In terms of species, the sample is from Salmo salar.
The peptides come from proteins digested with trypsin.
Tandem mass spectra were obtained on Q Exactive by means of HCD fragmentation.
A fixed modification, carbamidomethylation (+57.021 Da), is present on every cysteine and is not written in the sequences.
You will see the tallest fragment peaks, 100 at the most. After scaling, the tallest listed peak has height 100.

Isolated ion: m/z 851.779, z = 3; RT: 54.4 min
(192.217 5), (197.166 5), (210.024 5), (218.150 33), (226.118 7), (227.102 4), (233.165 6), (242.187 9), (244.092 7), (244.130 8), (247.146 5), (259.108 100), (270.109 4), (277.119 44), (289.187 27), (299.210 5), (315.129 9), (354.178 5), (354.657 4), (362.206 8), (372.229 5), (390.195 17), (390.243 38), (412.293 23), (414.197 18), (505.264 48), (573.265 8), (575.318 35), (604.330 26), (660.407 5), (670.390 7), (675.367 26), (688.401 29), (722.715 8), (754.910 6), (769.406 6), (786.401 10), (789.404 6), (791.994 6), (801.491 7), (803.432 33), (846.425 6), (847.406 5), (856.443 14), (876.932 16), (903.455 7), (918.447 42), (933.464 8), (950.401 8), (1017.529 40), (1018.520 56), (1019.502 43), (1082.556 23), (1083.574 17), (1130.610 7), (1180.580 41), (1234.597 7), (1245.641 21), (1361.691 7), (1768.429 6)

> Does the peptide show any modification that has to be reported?
Yes, acetylation on the N-terminus.

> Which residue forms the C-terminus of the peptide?
Lysine (K).

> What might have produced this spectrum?
(ac)-SFLKGILGNSADKYVDQAVDTAAK
Confidence in the match: 99%

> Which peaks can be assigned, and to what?
218.150 is y2; 242.187 is internal-LK; 244.092 is internal-DQ; 244.130 is y5-H2O 2+; 259.108 is b2-H2O; 277.119 is b2; 289.187 is y3; 299.210 is internal-LKG; 315.129 is internal-DQA; 362.206 is a3; 372.229 is y4-H2O; 390.195 is b3; 412.293 is internal-LKGI; 414.197 is internal-VDQA; 505.264 is y5; 575.318 is b5; 604.330 is y6; 660.407 is a6; 670.390 is b6-H2O; 675.367 is y7; 688.401 is b6; 786.401 is y8-NH3; 801.491 is b7; 803.432 is y8; 876.932 is y17 2+; 918.447 is y9; 933.464 is y18 2+; 1017.529 is y10; 1018.520 is y20 2+; 1082.556 is b20 2+; 1130.610 is b11; 1180.580 is y11; 1245.641 is b12

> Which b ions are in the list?
b2, b3, b5, b6, b7, b11, b12 and b20.